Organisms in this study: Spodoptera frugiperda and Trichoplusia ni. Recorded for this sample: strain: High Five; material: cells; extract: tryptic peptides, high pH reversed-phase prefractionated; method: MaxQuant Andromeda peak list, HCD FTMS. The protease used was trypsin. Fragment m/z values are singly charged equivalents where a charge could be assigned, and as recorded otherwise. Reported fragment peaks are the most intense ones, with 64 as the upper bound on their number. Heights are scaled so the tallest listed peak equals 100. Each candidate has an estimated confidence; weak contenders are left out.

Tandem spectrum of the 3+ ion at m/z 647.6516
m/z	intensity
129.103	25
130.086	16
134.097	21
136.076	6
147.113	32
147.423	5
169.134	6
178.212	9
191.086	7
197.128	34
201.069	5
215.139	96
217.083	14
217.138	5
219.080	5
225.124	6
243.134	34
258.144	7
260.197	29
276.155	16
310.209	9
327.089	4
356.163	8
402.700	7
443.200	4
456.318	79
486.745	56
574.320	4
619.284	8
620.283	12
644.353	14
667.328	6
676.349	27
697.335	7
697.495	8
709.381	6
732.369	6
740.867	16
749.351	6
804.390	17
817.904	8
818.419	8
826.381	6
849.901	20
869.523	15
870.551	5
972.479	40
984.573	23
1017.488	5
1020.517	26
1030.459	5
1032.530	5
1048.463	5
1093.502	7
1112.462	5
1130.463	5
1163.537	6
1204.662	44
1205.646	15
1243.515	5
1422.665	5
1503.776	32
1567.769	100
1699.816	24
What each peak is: y1 +K = 147.11, y2 +I = 260.20, y4 +PV = 456.32, y6 +KI = 697.50, y9 +DGD = 984.57, y10^2+ +Y = 574.32, y11 +G = 1204.66, y12^2+ +M[+15.9949] = 676.35, y13^2+ +E = 740.87, y14 +S = 1567.77, y15^2+ +M = 849.90, b2 +EL = 243.13, y1-H2O = 129.10, y1-NH3 = 130.09, y12-CH4SO^2+ = 644.35, y14-CH4SO = 1503.78, y15-CH4SO^2+ = 817.90, b2-H2O = 225.12, b3-H2O = 356.16, b4-H2O = 443.20, a2 = 215.14, int PV-CO = 169.13, int MS-CO = 191.09, int PV = 197.13, int MS-H2O = 201.07, int SE = 217.08, int MS = 219.08, immonium Y = 136.08
First choice: ELMSEM[+15.9949]GYDGDKIPVIK
Assignment confidence: very strong
Modified residues: oxidation on M6 | Chemical formula: C84H137N19O29S2 | Theoretical neutral mass: 1939.9271 Da | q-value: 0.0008 | Observed mass: 1939.933 Da | Residues the ladder does not order: E1-L2, D9-D11, K12-I13, P14-V15